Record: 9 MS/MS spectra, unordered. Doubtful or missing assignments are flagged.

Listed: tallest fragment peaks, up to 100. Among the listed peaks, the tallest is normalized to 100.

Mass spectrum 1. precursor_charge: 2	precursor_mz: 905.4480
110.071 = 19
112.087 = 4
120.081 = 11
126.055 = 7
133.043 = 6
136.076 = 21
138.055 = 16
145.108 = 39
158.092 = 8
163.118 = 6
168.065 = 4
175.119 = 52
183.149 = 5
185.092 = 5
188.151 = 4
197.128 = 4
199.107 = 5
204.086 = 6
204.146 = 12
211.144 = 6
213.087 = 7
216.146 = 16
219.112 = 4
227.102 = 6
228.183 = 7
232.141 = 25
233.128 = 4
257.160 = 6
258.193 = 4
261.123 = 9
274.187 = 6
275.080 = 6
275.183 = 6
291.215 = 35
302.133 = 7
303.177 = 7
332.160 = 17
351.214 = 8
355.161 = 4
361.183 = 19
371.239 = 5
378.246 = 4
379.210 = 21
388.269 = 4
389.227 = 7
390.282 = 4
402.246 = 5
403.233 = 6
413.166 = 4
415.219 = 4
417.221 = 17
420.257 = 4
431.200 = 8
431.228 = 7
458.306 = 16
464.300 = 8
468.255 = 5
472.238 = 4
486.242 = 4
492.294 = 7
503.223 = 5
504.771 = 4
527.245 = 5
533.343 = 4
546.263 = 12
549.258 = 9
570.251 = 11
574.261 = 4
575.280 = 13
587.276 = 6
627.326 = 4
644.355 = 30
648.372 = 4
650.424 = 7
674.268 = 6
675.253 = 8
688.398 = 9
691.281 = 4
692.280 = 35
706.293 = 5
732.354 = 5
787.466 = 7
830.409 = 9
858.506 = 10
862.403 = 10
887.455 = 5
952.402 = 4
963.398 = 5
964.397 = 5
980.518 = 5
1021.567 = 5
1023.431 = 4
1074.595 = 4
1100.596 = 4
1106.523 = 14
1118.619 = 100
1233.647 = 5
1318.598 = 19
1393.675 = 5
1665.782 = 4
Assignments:
  175.119 y1
  274.187 y2
  458.306 y4
  688.398 y6
  787.466 y7
  858.506 y8
  1021.567 y9
  1118.619 y10
  1233.647 y11
  1393.675 y12
  232.141 b1
  303.177 b2
  417.221 b3
  692.280 b5
  952.402 b7
  1023.431 b8
  158.092 y1-17
  257.160 y2-17
  674.268 b5-18
  675.253 b5-17
  204.146 a1
  275.183 a2
  389.227 a3
  302.133 internal-TEA
  332.160 internal-PYA
  415.219 internal-TEAI
  431.228 internal-PYAV
  112.087 immonium R-17
  133.043 immonium C(cam)
  136.076 immonium Y
  145.108 cleaved tag
Potential peptides:
  [iTRAQ4plex]-SANC[Carbamidomethyl]DPYAVTEAIVR [high, 99%]
Modified residues: an iTRAQ 4-plex tag on the N-terminus and carbamidomethylation on C4 | Formula: C74[13C]3H124N21[15N]O26S | Intensity explained: 47% | Peptide ends: one end was not made by the enzyme

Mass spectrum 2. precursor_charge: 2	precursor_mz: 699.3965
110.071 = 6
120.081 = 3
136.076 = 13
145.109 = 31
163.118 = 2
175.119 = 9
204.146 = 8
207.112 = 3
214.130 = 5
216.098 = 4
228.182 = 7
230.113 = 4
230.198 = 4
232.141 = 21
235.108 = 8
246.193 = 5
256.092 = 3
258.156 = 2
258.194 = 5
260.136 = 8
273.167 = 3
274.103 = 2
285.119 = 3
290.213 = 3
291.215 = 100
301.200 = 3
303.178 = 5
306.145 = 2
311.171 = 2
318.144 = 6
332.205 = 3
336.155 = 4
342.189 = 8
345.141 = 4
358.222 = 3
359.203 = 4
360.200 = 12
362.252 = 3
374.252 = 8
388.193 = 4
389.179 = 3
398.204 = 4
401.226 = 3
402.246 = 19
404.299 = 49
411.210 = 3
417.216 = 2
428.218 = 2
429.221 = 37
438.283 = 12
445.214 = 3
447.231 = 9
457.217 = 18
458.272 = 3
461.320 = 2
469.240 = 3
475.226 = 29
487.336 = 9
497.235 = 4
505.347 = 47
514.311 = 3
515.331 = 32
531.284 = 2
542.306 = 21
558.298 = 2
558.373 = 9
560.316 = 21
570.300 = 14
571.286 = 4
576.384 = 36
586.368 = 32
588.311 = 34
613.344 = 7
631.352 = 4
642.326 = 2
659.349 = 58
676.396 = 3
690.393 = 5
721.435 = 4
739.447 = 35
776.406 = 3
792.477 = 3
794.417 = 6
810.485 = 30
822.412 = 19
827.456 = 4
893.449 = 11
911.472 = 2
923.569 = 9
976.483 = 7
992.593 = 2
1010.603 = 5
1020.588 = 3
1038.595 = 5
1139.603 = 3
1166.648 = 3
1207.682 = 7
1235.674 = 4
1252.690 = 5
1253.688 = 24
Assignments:
  291.215 y1
  404.299 y2
  505.347 y3
  576.384 y4
  739.447 y5
  810.485 y6
  923.569 y7
  1038.595 y8
  1166.648 y9
  232.141 b1
  360.200 b2
  475.226 b3
  588.311 b4
  659.349 b5
  822.412 b6
  893.449 b7
  487.336 y3-18
  558.373 y4-18
  721.435 y5-18
  792.477 y6-18
  1020.588 y8-18
  342.189 b2-18
  457.217 b3-18
  570.300 b4-18
  571.286 b4-17
  642.326 b5-17
  976.483 b8-18
  204.146 a1
  332.205 a2
  447.231 a3
  560.316 a4
  631.352 a5
  794.417 a6
  690.393 precursor-18^2+
  207.112 internal-AY-28
  235.108 internal-AY
  306.145 internal-AYA
  318.144 internal-YAT-18
  336.155 internal-YAT
  136.076 immonium Y
  145.109 cleaved tag
Potential peptides:
  [iTRAQ4plex]-SQS[Formyl]LAYATLK[iTRAQ4plex] [fairly high, 90%]
Modified residues: an iTRAQ 4-plex tag on the N-terminus, formylation on S3 and an iTRAQ 4-plex tag on K10 | Formula: C57[13C]6H104N14[15N]2O19 | Intensity explained: 65%

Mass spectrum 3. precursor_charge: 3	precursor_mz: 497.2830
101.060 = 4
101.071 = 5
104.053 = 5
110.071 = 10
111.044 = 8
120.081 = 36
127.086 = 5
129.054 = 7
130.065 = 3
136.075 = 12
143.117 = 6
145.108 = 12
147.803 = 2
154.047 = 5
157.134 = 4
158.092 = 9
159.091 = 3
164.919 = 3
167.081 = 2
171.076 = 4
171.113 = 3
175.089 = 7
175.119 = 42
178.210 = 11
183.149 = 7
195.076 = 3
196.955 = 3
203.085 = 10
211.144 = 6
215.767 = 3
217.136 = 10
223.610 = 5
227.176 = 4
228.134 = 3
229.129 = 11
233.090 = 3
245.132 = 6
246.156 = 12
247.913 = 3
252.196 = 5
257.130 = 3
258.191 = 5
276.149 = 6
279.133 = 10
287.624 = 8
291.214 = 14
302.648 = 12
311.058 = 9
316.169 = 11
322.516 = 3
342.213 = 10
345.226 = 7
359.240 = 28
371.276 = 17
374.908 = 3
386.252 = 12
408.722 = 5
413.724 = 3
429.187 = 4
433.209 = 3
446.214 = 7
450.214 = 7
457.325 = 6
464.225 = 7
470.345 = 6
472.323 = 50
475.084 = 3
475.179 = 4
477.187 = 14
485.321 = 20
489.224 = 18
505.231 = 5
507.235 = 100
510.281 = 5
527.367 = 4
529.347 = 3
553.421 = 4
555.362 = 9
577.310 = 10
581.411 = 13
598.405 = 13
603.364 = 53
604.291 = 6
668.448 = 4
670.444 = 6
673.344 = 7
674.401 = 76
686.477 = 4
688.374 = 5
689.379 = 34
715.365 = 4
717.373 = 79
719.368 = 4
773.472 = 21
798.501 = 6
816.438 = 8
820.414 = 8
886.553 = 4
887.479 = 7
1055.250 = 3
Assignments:
  175.119 y1
  246.156 y2
  359.240 y3
  472.323 y4
  603.364 y5
  674.401 y6
  773.472 y7
  886.553 y8
  276.149 b1
  450.214 b3
  507.235 b4
  604.291 b5
  717.373 b6
  816.438 b7
  887.479 b8
  158.092 y1-17
  229.129 y2-17
  342.213 y3-17
  489.224 b4-18
  689.379 a6
  143.117 internal-VA-28
  171.113 internal-VA
  175.089 internal-AM-28
  183.149 internal-PL-28
  203.085 internal-AM
  211.144 internal-PL
  217.136 internal-MI-28
  227.176 internal-IL
  245.132 internal-MI
  316.169 internal-AMI
  104.053 immonium M
  145.108 cleaved tag
Potential peptides:
  [iTRAQ4plex]-MSSGPLVAMILAR [high, 99%]
Modified residues: an iTRAQ 4-plex tag on the N-terminus | Formula: C62[13C]3H116N17[15N]O17S2 | Intensity explained: 59% | Taxon: Mus musculus | Peptide ends: one end was not made by the enzyme

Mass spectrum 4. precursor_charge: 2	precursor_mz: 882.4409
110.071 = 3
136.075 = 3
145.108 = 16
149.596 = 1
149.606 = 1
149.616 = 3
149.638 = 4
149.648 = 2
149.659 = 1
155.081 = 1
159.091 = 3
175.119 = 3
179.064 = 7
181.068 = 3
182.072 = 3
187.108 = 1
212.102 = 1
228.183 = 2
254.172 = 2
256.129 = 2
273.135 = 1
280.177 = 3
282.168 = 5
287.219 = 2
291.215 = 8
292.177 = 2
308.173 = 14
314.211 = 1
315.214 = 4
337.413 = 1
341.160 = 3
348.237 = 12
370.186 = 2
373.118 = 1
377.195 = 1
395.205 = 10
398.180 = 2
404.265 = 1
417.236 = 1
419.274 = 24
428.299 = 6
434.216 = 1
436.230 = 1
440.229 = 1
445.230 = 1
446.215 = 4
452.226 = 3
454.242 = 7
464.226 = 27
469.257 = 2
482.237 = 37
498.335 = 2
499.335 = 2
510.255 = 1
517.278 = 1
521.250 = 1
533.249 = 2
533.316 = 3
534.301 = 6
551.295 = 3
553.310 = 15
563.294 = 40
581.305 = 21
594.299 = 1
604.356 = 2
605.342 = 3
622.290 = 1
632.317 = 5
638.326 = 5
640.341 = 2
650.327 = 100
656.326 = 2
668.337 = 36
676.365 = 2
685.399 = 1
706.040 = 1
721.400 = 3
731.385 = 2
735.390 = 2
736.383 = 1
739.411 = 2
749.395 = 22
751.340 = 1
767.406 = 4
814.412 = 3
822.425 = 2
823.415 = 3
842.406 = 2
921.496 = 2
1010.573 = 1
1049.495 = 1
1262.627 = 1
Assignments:
  291.215 y1
  348.237 y2
  419.274 y3
  534.301 y4
  605.342 y5
  736.383 y6
  823.415 y7
  1262.627 y11
  282.168 b1
  445.230 b2
  656.326 b5
  842.406 b6
  517.278 y4-17
  581.305 b4-18
  638.326 b5-18
  254.172 a1
  417.236 a2
  814.412 a6
  110.071 immonium H
  136.075 immonium Y
  159.091 immonium W
  145.108 cleaved tag
Potential peptides:
  [iTRAQ4plex]-HYGPGWVSMAN[Deamidated]AGK[iTRAQ4plex] [medium, 80%]

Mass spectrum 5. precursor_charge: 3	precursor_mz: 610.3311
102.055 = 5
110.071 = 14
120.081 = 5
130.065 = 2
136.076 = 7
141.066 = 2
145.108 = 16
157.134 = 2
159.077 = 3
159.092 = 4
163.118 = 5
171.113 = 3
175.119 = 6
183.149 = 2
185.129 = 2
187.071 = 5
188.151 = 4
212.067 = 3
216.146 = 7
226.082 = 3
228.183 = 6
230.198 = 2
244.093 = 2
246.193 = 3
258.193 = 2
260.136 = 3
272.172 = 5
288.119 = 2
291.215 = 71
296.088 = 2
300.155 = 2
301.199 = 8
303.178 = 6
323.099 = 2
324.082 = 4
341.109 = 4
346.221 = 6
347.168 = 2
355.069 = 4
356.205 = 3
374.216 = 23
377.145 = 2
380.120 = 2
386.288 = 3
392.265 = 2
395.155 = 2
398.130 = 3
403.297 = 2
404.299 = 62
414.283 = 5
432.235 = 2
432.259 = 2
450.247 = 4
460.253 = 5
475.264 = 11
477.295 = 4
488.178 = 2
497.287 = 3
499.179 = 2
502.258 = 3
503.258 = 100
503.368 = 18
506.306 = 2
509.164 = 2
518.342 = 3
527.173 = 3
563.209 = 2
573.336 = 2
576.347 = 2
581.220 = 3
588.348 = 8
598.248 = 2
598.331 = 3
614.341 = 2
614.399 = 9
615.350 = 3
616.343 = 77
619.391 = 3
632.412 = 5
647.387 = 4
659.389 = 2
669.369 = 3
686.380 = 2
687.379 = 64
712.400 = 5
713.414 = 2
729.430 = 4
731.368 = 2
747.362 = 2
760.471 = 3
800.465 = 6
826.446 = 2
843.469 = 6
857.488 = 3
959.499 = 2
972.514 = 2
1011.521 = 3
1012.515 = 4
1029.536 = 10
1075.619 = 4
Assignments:
  291.215 y1
  404.299 y2
  503.368 y3
  632.412 y4
  729.430 y5
  843.469 y6
  972.514 y7
  1029.536 y8
  216.146 b1
  303.178 b2
  374.216 b3
  503.258 b4
  616.343 b5
  687.379 b6
  800.465 b7
  857.488 b8
  386.288 y2-18
  614.399 y4-18
  712.400 y5-17
  826.446 y6-17
  1011.521 y8-18
  1012.515 y8-17
  356.205 b3-18
  598.331 b5-18
  669.369 b6-18
  188.151 a1
  346.221 a3
  475.264 a4
  588.348 a5
  659.389 a6
  141.066 internal-SA-18
  157.134 internal-LA-28
  159.077 internal-SA
  171.113 internal-LG
  185.129 internal-LA
  187.071 internal-GE
  212.067 internal-NN[Ammonia-loss]
  226.082 internal-EN-18
  244.093 internal-EN
  288.119 internal-SAE
  300.155 internal-LGE
  323.099 internal-ENN[Ammonia-loss]-18
  341.109 internal-ENN[Ammonia-loss]
  398.130 internal-GENN[Ammonia-loss]
  102.055 immonium E
  145.108 cleaved tag
Potential peptides:
  [iTRAQ4plex]-ASAELALGENN[Ammonia-loss]EVLK[iTRAQ4plex] [medium, 70%]
  [iTRAQ4plex]-ASAELALGEN[Ammonia-loss]NEVLK[iTRAQ4plex] [very low, 5%]
The doubt is over which residue is modified.

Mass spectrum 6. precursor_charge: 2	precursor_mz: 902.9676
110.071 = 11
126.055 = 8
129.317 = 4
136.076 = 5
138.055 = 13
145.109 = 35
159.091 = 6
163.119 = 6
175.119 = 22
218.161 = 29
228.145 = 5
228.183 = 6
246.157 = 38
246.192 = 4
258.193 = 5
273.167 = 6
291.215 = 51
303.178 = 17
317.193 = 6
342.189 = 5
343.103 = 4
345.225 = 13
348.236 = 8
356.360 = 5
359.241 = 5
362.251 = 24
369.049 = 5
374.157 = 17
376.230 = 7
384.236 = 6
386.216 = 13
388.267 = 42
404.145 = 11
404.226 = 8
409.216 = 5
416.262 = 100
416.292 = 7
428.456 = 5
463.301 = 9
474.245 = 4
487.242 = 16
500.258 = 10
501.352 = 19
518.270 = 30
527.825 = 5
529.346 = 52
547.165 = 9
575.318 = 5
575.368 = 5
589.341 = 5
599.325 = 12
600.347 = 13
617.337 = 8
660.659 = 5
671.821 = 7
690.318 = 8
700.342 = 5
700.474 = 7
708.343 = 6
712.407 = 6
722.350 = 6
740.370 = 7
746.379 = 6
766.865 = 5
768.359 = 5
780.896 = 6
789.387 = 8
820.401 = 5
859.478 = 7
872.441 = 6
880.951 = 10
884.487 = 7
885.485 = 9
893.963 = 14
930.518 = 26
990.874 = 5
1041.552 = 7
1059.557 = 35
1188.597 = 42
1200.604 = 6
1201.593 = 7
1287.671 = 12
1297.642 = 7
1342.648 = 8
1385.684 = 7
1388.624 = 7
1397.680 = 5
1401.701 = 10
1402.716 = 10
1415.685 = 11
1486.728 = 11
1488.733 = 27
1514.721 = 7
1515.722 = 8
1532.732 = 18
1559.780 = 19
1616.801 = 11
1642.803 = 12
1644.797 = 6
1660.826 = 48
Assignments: nothing assigned
Potential peptides: unassigned

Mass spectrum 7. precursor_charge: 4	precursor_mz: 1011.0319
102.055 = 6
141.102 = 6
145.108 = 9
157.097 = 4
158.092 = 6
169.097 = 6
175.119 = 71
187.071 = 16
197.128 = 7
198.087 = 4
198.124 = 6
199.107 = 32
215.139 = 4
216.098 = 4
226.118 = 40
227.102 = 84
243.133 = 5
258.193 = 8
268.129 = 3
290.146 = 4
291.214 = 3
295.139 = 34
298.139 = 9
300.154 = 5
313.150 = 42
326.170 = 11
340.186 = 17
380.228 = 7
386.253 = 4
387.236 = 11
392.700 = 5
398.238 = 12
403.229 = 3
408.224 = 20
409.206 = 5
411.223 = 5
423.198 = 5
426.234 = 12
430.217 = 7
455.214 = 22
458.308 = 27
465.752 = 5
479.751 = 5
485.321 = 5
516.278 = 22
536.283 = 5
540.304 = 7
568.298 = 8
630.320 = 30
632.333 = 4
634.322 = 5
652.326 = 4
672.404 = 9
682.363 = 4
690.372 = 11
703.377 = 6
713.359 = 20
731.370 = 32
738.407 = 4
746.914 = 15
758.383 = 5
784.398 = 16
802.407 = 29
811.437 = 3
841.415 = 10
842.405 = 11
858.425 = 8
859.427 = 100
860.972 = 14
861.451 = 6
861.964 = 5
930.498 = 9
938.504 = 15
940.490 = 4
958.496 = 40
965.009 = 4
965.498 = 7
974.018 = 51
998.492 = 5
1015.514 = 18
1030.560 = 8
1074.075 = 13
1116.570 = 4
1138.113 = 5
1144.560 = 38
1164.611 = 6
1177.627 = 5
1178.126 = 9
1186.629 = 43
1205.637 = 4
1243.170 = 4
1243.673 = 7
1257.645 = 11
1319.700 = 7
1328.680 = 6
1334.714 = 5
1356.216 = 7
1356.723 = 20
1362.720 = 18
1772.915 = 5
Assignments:
  175.119 y1
  290.146 y2
  403.229 y3
  938.504 y8
  690.372 y12^2+
  746.914 y13^2+
  811.437 y14^2+
  860.972 y15^2+
  974.018 y17^2+
  1030.560 y18^2+
  1074.075 y19^2+
  1138.113 y20^2+
  1186.629 y21^2+
  1243.170 y22^2+
  1356.216 y24^2+
  258.193 b1
  387.236 b2
  516.278 b3
  630.320 b4
  731.370 b5
  802.407 b6
  859.427 b7
  958.496 b8
  1015.514 b9
  1144.560 b10
  1257.645 b11
  1328.680 b12
  158.092 y1-17
  1164.611 y10-17
  1362.720 y12-17
  738.407 y13-17^2+
  965.009 y17-18^2+
  965.498 y17-17^2+
  1177.627 y21-18^2+
  1178.126 y21-17^2+
  713.359 b5-18
  784.398 b6-18
  841.415 b7-18
  842.405 b7-17
  940.490 b8-18
  998.492 b9-17
  703.377 a5
  930.498 a8
  1116.570 a10
  141.102 internal-AP-28
  157.097 internal-GV
  169.097 internal-AP
  187.071 internal-GE
  198.087 internal-NT-18
  198.124 internal-PQ-28
  199.107 internal-PT
  215.139 internal-EI-28
  216.098 internal-NT
  226.118 internal-PQ
  227.102 internal-PE
  243.133 internal-EI
  295.139 internal-PQS-18
  298.139 internal-APE
  300.154 internal-GEI
  313.150 internal-PQS
  326.170 internal-PEV
  340.186 internal-PEL
  411.223 internal-EIAP
  423.198 internal-PTSH
  426.234 internal-LPQS
  455.214 internal-PEVE
  536.283 internal-PTSHL
  568.298 internal-PEVEI
  652.326 internal-PELPQS
  102.055 immonium E
  145.108 cleaved tag
  1243.673 y22^2+ isotope
  1356.723 y24^2+ isotope
Potential peptides:
  [iTRAQ4plex]-LEENTAGVGEIAPELPQSIPEVEIPTSRPTSHLIDR as its M+2 isotope [high, 99%]
Modified residues: an iTRAQ 4-plex tag on the N-terminus | Formula: C173[13C]3H288N47[15N]O60 | Intensity explained: 86% | Taxon: Mus musculus

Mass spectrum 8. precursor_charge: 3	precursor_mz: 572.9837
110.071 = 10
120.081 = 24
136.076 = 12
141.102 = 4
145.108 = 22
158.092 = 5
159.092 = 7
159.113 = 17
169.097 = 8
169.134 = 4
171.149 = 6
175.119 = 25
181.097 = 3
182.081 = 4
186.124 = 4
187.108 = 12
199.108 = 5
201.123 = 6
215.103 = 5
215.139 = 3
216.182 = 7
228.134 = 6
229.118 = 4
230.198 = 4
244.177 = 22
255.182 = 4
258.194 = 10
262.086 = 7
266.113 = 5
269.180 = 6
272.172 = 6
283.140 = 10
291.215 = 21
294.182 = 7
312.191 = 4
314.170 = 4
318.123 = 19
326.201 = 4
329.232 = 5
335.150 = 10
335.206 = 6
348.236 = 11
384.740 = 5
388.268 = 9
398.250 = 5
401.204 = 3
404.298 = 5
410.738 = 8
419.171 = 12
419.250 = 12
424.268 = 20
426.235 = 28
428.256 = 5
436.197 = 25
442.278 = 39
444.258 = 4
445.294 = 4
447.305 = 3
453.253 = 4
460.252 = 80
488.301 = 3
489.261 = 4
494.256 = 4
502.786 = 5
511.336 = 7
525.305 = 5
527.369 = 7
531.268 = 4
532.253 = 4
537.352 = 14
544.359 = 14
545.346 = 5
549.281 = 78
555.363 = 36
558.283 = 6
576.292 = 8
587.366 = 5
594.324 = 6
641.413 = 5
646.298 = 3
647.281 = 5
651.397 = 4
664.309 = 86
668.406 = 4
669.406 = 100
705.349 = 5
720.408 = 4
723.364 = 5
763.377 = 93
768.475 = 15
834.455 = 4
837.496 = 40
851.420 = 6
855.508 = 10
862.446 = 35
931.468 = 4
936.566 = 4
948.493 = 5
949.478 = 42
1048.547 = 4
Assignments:
  175.119 y1
  335.150 y2
  436.197 y3
  549.281 y4
  664.309 y5
  763.377 y6
  862.446 y7
  949.478 y8
  1048.547 y9
  244.177 b1
  442.278 b3
  555.363 b4
  669.406 b5
  768.475 b6
  855.508 b7
  158.092 y1-17
  318.123 y2-17
  419.171 y3-17
  531.268 y4-18
  532.253 y4-17
  646.298 y5-18
  647.281 y5-17
  931.468 y8-18
  424.268 b3-18
  537.352 b4-18
  651.397 b5-18
  837.496 b7-18
  936.566 b8-18
  216.182 a1
  527.369 a4
  641.413 a5
  159.113 internal-VS-28
  169.097 internal-VS-18
  181.097 internal-PT-18
  187.108 internal-VS
  199.108 internal-PT
  201.123 internal-DL-28
  215.103 internal-VD
  215.139 internal-TL
  228.134 internal-LN
  229.118 internal-DL
  262.086 internal-TC[Carbamidomethyl]
  294.182 internal-PTL-18
  312.191 internal-PTL
  314.170 internal-VVD
  401.204 internal-SVVD
  426.235 internal-PTLN
  525.305 internal-PTLNV
  145.108 cleaved tag
Potential peptides:
  [iTRAQ4plex]-VPTLNVSVVDLTC[Carbamidomethyl]R [medium, 75%]

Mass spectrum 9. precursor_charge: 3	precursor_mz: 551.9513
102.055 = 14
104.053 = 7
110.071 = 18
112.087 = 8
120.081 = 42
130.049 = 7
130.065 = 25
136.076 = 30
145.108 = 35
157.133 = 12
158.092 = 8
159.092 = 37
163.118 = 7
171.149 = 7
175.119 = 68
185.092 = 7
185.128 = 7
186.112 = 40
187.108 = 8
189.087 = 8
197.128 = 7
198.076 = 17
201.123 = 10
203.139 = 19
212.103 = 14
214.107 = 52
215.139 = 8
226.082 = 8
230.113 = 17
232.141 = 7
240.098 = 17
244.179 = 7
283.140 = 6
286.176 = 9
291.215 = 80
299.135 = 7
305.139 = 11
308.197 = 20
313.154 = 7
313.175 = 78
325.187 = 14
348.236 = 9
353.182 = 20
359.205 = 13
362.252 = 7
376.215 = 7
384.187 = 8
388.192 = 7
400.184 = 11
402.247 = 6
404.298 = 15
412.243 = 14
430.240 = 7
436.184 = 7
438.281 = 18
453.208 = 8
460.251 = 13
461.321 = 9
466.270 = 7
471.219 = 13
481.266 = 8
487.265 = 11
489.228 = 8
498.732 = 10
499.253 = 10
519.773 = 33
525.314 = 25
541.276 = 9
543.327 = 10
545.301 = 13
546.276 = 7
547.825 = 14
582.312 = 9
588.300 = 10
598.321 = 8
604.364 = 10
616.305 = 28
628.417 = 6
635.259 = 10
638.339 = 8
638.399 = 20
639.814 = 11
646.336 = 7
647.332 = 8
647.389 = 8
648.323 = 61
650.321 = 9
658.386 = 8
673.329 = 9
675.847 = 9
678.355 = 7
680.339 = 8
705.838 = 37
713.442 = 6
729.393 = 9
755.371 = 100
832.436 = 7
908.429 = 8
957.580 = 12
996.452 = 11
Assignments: nothing assigned
Potential peptides: no peptide assigned

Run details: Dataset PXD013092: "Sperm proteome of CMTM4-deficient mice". The sample was obtained from Mus musculus. The sample was digested using trypsin. Instrument of acquisition: Q Exactive.